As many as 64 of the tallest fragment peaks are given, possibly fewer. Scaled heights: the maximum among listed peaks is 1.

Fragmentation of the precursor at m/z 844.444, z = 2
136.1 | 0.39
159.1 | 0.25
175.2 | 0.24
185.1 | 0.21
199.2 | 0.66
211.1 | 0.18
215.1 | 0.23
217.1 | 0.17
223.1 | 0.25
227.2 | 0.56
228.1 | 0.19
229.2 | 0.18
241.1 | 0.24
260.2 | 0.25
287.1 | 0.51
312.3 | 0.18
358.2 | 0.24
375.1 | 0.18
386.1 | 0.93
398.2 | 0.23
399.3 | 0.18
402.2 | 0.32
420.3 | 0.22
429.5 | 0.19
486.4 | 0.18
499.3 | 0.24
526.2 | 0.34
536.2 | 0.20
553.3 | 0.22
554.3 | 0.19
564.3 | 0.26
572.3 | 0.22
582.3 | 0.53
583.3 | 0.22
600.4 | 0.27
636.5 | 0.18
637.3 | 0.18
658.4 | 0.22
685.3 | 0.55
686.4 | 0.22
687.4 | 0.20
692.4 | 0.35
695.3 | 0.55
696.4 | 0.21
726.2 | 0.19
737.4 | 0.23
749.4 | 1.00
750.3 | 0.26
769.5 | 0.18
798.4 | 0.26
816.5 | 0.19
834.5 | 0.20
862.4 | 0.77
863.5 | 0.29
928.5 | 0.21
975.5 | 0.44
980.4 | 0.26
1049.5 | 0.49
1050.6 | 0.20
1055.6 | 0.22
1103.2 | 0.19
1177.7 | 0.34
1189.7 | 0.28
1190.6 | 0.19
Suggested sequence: [+42.0106]-EDVLTLLLPVM[+15.9949]GDSK
P(correct): 0.90
Elemental formula: C74H126N16O26S | Intensity explained: 41% | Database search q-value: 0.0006 | Stretches of unproven order: E1-D2, P9-V10, M11-K15
What each peak is:
217.1,y2-NH3
287.1,b2
358.2,a3
386.1,b3
499.3,b4
536.2,y5-NH3
553.3,y5
572.3,a5
582.3,b5-H2O
583.3,b5-H2O isotope
600.4,b5
695.3,b6-H2O
696.4,b6-H2O isotope
749.4,y7
750.3,y7 isotope
862.4,y8
863.5,y8 isotope
975.5,y9
1189.7,y11
1190.6,y11 isotope

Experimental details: Species in the dataset: Homo sapiens and Mus musculus. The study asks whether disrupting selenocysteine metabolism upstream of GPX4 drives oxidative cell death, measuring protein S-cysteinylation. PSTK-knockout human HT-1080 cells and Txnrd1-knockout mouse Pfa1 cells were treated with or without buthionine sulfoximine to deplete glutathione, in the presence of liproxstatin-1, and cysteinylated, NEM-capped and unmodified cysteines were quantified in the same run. The digesting enzyme was trypsin. The fragmentation method was HCD, and the measurements were made on Orbitrap Fusion Lumos. The fragment scans are low resolution (about ±0.5 m/z).